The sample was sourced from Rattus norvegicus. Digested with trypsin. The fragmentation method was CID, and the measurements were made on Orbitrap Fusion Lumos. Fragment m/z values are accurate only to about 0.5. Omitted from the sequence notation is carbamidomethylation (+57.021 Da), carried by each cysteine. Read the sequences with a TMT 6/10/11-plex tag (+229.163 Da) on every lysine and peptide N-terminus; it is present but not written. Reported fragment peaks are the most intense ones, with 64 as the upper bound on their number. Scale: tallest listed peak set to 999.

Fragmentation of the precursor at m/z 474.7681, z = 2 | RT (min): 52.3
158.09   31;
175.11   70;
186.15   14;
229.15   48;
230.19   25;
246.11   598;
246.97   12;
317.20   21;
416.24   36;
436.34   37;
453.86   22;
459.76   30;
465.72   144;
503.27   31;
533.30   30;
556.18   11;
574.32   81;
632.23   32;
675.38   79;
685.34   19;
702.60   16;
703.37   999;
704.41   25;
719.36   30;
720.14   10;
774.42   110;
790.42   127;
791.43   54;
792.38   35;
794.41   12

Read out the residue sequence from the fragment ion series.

For the precursor at m/z 474.7681 in charge state 2+, the neutral mass is 947.522 Da.

y ions read from the C-terminal end; the starting point is water plus a proton (19.018):
y1 175.11: +156.09 = R
y2 246.11: +71.00 = A
y 533.30: +287.19 = tentatively M + R, or T + W, order unknown
y 632.23: +98.93 = V
Intact peptide (MH+) less the final y ion: 316.30 = S with the terminal +229.16

b series from the N-terminal end, starting value H+ (1.007):
b1 317.20: +316.19 = S with the terminal +229.16
b2 416.24: +99.04 = V
b3 503.27: +87.03 = S
b4 574.32: +71.05 = A
b5 703.37: +129.05 = E
b6 774.42: +71.05 = A
Difference between MH+ less water and the last b ion: 156.10 = R

The spectrum matches SVSAEAR, whose calculated mass is 947.524 Da.

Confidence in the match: 99%
What each peak is:
158.09: y(1)-NH3
175.11: y(1)
229.15: y(2)-NH3
246.11: y(2)
317.20: b(1)
416.24: b(2)
465.72: p-H2O^2+
503.27: b(3)
533.30: y(5)
574.32: b(4)
632.23: y(6)
675.38: a(5)
685.34: b(5)-H2O
703.37: b(5)
704.41: b(5) isotope
774.42: b(6)